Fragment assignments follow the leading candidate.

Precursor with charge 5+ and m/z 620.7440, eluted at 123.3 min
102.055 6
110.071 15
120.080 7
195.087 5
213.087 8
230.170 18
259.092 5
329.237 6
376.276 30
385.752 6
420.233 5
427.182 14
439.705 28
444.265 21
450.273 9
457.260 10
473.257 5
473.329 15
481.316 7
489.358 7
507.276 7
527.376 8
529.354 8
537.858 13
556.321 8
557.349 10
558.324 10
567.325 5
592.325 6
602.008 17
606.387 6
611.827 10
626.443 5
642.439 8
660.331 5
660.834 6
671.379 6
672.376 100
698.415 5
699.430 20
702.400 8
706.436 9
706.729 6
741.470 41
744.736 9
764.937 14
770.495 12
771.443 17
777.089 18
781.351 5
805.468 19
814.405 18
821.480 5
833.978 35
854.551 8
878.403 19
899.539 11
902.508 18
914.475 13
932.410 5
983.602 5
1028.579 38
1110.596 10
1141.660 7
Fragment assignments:
y1 +K(tmt) 376.276
y2 +P 473.329
y4(2+) +K(tmt)M 481.316
y5(2+) +L 537.858
y6(2+) +H 606.387
y7(2+) +W 699.430
y9(2+) +PD 805.468
y10(2+) +G 833.978
y10(3+) 556.321
y11(2+) +H 902.508
y11(3+) 602.008
y15(3+) 744.736
y16(3+) +P 777.089
b1 +(tmt)-V 329.237
b2 +D 444.265
b3 +I 557.349
b4 +D 672.376
b5 +V 771.443
a3 529.354
internal HG 195.087
internal PD 213.087
internal DVPD 427.182
Imm-H 110.071
cleaved tag 230.170
Plausible peptides: {"(tmt)-VDIDVPDVDVHGPDWHLK(tmt)MPK(tmt)": 0.99}
Precursor error: +0.1 ppm; Matched intensity: 52%; Backbone bonds with an ion: 15 of 20; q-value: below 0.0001; Organism: Felis catus; Order not shown by the fragments: D7-V10, P13-D14, K18-M19
Apparently also in the isolation window: (tmt)-AILVDLEPGTM(ox)DSVR [z=3] - b3 527.376, b4 626.443, b5 741.470, y7 781.351, b6 854.551, y8 878.403, b7 983.602

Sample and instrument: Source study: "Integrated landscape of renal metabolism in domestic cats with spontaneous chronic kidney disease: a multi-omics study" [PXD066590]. The sample under study is from Felis catus. Tissue bead-beaten in RIPA, spiked with beta-lactoglobulin, reduced, alkylated, acetone precipitated, trypsin/Lys-C digested, TMT 6-plex labelled, pooled, RP and SCX cleaned; nanoLC-MS/MS on Orbitrap Fusion Lumos, three injections per TMT set. Sample details: material: kidney medulla. Digested with trypsin. Acquisition was done on Orbitrap Fusion Lumos.